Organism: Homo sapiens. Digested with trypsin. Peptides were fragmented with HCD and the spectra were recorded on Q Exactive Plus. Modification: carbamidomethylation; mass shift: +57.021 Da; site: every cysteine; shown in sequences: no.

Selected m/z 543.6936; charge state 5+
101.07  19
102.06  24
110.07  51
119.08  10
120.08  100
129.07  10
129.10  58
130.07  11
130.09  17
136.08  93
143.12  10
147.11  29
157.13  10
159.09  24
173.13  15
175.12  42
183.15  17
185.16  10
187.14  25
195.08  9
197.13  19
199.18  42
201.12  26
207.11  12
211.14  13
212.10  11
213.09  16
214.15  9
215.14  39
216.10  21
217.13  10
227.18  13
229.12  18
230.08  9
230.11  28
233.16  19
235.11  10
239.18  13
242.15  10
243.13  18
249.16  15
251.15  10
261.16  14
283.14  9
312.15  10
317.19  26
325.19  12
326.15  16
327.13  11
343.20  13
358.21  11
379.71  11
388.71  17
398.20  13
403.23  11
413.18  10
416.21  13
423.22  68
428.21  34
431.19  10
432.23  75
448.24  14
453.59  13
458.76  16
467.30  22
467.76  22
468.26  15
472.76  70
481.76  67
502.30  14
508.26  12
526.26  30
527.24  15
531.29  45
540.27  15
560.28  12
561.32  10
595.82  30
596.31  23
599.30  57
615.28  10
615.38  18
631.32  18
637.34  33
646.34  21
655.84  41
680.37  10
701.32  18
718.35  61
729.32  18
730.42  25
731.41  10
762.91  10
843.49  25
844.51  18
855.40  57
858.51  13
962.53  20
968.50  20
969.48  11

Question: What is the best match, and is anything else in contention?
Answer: GRPHLSQSVVETLLTQLHSAQDAAR 0.99

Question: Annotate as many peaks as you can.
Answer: b9-18^2+ 472.76, b8-18^2+ 423.22, b9^2+ 481.76, y7 718.35, y11^2+ 599.30, y8 855.40, imm(H) 110.07, b10^2+ 531.29, y1 175.12, int LL-28 199.18, y12^2+ 655.84, int TL 215.14, y8^2+ 428.21, b12-18^2+ 637.34, b11^2+ 595.82, int TQ 230.11, y3 317.19, int LS 201.12, int TL-28 187.14, imm(E) 102.06, int SQ 216.10, b12^2+ 646.34, y9 968.50, int TL-18 197.13, imm(Q) 101.07, y7-17 701.32, y6 631.32, int VE 229.12, b7^2+ 388.71, y10-17^2+ 540.27, int LS-28 173.13, b4 448.24, int LSQS 416.21, int LL 227.18, int LTQ 343.20, y5 560.28, int LTQ-18 325.19, b7-18^2+ 379.71, int TQ-18 212.10, int QL 242.15, y14^2+ 762.91, b5 561.32, int HL 251.15, int QL-28 214.15

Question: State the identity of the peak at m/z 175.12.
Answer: For m/z 175.12, the assignment is y1: the last residue (R), charge 1+.

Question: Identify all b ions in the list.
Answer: b4, b5, b7, b9, b10, b11 and b12.

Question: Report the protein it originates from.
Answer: Integrator complex subunit 7 (INTS7, Q9NVH2), residues 422 to 446.

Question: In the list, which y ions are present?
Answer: y1, y3, y5, y6, y7, y8, y9, y11, y12 and y14.